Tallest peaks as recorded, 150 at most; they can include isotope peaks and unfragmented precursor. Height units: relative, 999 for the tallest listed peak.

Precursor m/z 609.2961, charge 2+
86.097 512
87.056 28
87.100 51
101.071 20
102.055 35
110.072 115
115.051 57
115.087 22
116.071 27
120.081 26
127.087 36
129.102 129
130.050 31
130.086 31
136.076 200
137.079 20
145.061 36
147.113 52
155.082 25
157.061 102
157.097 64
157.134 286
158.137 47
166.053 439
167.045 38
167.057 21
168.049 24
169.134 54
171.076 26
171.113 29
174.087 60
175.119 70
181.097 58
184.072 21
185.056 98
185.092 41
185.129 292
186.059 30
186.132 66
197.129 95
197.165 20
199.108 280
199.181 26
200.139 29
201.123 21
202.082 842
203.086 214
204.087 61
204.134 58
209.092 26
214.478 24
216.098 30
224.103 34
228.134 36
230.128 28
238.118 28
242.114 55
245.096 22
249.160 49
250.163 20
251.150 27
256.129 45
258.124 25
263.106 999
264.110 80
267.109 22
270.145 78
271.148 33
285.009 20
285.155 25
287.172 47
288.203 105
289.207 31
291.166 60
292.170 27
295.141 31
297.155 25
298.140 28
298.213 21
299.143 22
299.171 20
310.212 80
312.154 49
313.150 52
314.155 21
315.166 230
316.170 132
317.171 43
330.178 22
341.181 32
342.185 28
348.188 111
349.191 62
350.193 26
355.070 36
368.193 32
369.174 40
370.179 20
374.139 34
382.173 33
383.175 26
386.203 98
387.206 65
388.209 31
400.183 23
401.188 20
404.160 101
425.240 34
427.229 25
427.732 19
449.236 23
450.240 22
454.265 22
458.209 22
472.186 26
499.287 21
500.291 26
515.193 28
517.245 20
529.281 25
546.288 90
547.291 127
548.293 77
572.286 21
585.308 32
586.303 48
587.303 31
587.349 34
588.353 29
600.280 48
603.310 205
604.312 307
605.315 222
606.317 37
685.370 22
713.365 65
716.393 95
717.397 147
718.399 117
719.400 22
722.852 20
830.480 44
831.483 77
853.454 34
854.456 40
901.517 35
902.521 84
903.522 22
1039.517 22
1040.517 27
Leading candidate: KC(cam)DPVILEPM(ox) (0.99)
Mods: carbamidomethylation on C2 and oxidation on M10
Elemental formula: C52H88N12O17S2
Explained intensity: 26%
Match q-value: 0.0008
Fragment matches: y1 +M(ox) 166.053; y2 +P 263.106; b3 +KC(cam)D 404.160; b5 +PV 600.280; b6 +I 713.365; y2-CH4SO 199.108; y2-H2O 245.096; y3-H2O 374.139; a5 572.286; a6 685.370; internal PVI 310.212; internal DPV 312.154; internal DPVI 425.240; internal C(cam)DPV 472.186; immonium L/I 86.097; immonium E 102.055; immonium L/I+i 87.100; y1+i 167.057; y2+i 264.110

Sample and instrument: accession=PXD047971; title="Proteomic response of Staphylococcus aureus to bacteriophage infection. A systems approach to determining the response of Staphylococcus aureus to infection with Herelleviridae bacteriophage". The biological source of the sample is Staphylococcus aureus. Sample conditions: strain: SA191REV (sequence type 239); material: cells; medium: LB. Proteolysis was carried out with trypsin. Spectra from Q Exactive HF.